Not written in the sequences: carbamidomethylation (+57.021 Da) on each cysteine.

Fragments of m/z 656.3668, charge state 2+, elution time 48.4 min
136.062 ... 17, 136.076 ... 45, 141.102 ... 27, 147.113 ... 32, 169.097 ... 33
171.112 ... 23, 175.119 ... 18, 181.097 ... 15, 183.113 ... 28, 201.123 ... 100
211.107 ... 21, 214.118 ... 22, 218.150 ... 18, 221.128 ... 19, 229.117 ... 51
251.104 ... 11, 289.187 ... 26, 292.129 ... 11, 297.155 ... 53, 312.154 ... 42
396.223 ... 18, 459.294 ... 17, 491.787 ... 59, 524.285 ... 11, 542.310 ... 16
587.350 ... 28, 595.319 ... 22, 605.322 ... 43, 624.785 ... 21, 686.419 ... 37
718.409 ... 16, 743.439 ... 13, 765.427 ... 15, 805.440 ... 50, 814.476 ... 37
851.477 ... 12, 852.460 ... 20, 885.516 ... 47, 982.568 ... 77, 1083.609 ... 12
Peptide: EVTPAQVQAVAAK 99%
Theoretical neutral mass: 1310.7194 Da | Share of listed intensity explained: 68% | Bond coverage: 10 of 12 | Protein: Peptidase M16-like protein (Zn-dependent peptidase) (Rmet_0282, Q1LRQ8) | Position in protein: 460-472 | Taxon: Cupriavidus metallidurans | Measured neutral mass: 1310.719 Da | Residues whose order the peaks leave open: E1-V2, A9-V10
What each peak is:
- int PA-CO, 141.10
- y1, 147.11
- int PA, 169.10
- int AV, 171.11
- a2, 201.12
- b2-H2O, 211.11
- y2, 218.15
- b2, 229.12
- y3, 289.19
- int PAQ, 297.16
- b3-H2O, 312.15
- int PAQV, 396.22
- y5, 459.29
- y10²⁺, 491.79
- int PAQVQ, 524.29
- y11²⁺, 542.31
- y6, 587.35
- int PAQVQA, 595.32
- y7, 686.42
- y8, 814.48
- y9, 885.52
- y10, 982.57
- y11, 1083.61

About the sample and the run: Organism of origin: Cupriavidus metallidurans CH34. Recorded for this sample: medium: Tris-buffered mineral salt medium with sodium gluconate. Proteins were digested with trypsin. Tandem mass spectra were obtained on Orbitrap Exploris 480 by means of HCD fragmentation.